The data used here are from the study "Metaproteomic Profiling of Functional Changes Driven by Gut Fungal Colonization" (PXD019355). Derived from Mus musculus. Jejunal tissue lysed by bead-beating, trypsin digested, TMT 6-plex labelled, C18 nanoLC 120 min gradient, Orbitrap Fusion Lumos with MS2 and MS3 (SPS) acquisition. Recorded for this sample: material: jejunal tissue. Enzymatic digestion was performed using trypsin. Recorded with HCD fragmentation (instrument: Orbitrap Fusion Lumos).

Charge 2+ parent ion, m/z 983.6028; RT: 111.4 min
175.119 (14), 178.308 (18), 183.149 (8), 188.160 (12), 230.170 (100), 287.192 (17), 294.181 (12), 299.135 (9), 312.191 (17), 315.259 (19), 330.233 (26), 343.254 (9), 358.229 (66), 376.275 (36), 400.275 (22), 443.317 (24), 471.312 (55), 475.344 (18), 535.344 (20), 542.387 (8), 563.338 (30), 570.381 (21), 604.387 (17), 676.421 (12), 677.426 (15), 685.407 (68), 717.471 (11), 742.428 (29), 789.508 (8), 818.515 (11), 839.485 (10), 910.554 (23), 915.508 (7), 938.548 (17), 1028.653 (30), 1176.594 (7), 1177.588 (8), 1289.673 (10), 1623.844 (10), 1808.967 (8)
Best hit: [TMT6plex]-GAIVDGPVPITIEVK[TMT6plex] - 99%
Calculated mass: 1965.1916 Da | Mass error: -0.3 ppm | Precursor neutral mass: 1965.191 Da | Termini: one end was not made by the enzyme
Matched peaks: 230.170 is intact tag, 287.192 is b1, 294.181 is internal-PVP, 312.191 is internal-PIT, 330.233 is a2, 358.229 is b2, 376.275 is y1, 443.317 is a3, 471.312 is b3, 475.344 is y2, 542.387 is a4, 570.381 is b4, 604.387 is y3, 685.407 is b5, 717.471 is y4, 742.428 is b6, 818.515 is y5, 839.485 is b7, 910.554 is a8, 938.548 is b8, 1028.653 is y7